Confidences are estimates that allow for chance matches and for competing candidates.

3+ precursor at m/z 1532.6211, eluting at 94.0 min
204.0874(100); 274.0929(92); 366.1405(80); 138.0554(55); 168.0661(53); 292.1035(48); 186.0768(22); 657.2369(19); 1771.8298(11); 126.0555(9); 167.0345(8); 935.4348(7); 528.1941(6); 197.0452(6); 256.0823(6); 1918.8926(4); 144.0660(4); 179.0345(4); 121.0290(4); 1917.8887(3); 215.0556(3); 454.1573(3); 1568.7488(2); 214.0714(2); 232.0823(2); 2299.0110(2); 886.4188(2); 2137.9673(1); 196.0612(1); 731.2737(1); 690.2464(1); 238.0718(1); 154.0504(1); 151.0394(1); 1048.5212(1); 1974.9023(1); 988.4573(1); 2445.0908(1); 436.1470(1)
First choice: unassigned
Neutral mass: 4594.841 Da

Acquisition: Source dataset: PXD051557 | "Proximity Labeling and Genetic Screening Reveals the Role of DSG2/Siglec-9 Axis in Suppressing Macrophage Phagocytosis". This sample is of Homo sapiens origin. Sample details: strain: A375 melanoma cell line; material: cells; extract: streptavidin enrichment of biotinylated proteins. The digest was prepared with trypsin. Acquisition: HCD on Q Exactive.